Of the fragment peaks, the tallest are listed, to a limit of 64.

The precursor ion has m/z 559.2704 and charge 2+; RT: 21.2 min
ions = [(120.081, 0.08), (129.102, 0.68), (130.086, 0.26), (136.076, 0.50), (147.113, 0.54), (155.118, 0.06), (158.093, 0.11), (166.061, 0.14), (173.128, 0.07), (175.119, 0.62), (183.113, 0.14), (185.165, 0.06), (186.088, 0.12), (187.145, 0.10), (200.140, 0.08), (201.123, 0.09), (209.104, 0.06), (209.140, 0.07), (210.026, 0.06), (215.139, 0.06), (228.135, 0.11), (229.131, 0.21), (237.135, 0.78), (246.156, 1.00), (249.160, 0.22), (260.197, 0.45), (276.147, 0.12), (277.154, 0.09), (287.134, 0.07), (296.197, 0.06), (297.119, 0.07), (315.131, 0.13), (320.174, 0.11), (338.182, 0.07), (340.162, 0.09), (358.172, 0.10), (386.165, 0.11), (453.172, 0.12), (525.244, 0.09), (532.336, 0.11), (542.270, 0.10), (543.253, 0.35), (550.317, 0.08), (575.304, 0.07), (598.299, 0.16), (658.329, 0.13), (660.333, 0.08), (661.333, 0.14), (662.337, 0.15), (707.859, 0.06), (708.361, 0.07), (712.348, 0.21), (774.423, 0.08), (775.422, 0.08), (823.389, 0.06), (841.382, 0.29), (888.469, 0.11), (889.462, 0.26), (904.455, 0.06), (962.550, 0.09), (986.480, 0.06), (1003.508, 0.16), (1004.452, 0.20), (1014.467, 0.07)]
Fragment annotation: 175.119 (y1), 338.182 (y2), 598.299 (y4), 712.348 (y5), 841.382 (y6), 1004.452 (y7), 277.154 (b2), 158.093 (y1-NH3), 320.174 (y2-H2O), 249.160 (a2), 136.076 (Y immonium)
First choice: IYENPYYR
Probability: 99%
Chemical formula: C53H72N12O15 | Calculated monoisotopic mass: 1116.5240 Da | Order not fixed by the main ion series: P5-Y6

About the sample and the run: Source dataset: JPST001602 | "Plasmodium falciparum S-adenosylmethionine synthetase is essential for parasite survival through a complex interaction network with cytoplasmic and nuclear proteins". Sample conditions: organism: Plasmodium falciparum; strain: NF54; extract: streptavidin pull-down of biotinylated proteins; method: nanoLC-MS/MS Orbitrap Exploris 480 DDA positive mode. The protease here was trypsin. Method used for fragmentation: HCD.